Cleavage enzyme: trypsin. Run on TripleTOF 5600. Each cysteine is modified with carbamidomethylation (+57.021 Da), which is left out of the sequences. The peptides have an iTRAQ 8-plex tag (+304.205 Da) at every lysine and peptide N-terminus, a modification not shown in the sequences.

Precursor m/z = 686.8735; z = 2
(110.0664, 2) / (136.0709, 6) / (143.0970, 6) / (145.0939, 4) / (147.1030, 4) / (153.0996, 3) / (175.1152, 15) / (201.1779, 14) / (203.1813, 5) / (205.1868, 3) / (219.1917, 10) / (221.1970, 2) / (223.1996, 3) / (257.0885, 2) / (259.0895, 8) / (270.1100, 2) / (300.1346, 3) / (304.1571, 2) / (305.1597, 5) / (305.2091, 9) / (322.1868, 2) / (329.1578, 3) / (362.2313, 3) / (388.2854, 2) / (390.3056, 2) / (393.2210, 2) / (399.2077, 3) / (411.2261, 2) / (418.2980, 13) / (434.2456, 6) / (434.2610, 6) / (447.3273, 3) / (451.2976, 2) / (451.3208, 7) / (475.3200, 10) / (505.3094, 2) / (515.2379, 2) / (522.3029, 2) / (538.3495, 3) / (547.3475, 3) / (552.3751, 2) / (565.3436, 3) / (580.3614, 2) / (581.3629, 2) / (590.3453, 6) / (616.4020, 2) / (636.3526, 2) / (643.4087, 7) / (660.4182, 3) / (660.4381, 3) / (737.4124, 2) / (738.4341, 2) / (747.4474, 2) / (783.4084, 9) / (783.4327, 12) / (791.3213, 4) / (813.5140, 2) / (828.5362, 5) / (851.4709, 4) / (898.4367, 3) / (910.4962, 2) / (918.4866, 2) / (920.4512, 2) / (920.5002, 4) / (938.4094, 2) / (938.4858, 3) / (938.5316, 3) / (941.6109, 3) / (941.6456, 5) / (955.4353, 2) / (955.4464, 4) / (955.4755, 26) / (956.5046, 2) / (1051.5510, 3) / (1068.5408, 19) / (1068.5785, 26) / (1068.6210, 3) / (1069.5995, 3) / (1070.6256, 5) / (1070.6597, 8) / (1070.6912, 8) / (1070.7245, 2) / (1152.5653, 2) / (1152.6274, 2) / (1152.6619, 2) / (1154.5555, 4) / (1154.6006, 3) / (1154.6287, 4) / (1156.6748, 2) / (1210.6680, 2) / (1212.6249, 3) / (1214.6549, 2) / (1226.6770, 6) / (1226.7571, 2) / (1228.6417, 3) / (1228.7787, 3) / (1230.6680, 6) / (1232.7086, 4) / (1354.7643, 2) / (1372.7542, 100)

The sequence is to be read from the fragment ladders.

The precursor has m/z 686.8735 and charge 2+, which gives a neutral mass of 1371.732 Da.

The y ladder begins at 19.018 (water plus a proton) and is read from the C-terminus:
y2 322.1868: +303.1690 = possibly F + R
y4 522.3029: +200.1161 = possibly L/I + S, or T + V
y5 636.3526: +114.0497 = N
y6 783.4084: +147.0558 = F
y7 898.4367: +115.0283 = D
y8 955.4755: +57.0388 = G
From the final y ion to the whole peptide (MH+): 417.26 = L/I with the terminal +304.21

b series, read from the N-terminus, beginning at a proton (1.007):
b1 418.2980: +417.2907 = L/I with the terminal +304.21
b2 475.3200: +57.0220 = G
b3 590.3453: +115.0253 = D
b4 737.4124: +147.0671 = F
b5 851.4709: +114.0585 = N
b6 938.4858: +87.0149 = S
Final b -> MH+ less water: 416.24 = residues left unassigned

Joining the ladders at b 938.4858 and y 322.1868: 113.07 = L/I

These singly charged ions give only part of the sequence: LGDFNSL[gap 303.1690]. Mass does not tell L from I, so L stands for either.

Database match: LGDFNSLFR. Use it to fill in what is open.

- FR: calculated 303.170, observed 303.1690
Whole peptide: calculated 1371.745 Da, measured 1371.732.

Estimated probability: 0.99
Peak labels: 305.16 is y2-17; 322.19 is y2; 390.31 is a1; 418.30 is b1; 447.33 is a2; 475.32 is b2; 522.30 is y4; 590.35 is b3; 636.35 is y5; 737.41 is b4; 783.41 is y6; 851.47 is b5; 898.44 is y7; 910.50 is a6; 938.49 is b6; 955.48 is y8; 1372.75 is prec